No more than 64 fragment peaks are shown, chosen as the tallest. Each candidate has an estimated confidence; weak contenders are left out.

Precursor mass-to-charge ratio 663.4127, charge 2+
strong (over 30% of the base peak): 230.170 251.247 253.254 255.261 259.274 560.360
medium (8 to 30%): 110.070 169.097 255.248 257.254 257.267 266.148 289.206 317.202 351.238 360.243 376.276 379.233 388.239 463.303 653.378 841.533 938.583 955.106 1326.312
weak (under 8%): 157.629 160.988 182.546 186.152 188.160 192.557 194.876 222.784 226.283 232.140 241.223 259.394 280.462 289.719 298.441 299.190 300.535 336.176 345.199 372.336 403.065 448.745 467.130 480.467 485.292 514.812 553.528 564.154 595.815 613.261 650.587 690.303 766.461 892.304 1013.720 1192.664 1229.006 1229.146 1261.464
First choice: (tmt)-SAPPALPSK(tmt), probability 99%
Theoretical neutral mass: 1324.8120 Da | Error: -0.9 ppm | Bond coverage: 7 of 8 | Source protein: CD2-associated protein (MGAL_10B038429, A0A8B6DVJ3) | Position in protein: 1273-1281 | Taxon: Mytilus galloprovincialis | Measured neutral mass: 1324.811 Da | Stretches of unproven order: P4-A5
What each peak is:
376.276	y1 +K(tmt)
463.303	y2 +S
560.360	y3 +P
841.533	y6 +PAL
938.583	y7 +P
317.202	b1 +(tmt)-S
388.239	b2 +A
485.292	b3 +P
653.378	b5 +PA
766.461	b6 +L
289.206	a1
360.243	a2
266.148	int APP
379.233	int PPAL
230.170	tag ion

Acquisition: Sampled organism(s): Mytilus galloprovincialis. Experimental condition: run type: fraction series; material: hemocytes; tmt mix: 5 control and 5 Vibrio splendidus infected pools; fraction: high pH fraction 6. Proteins were subjected to digestion with trypsin. Note that the instrument was LTQ Orbitrap Elite.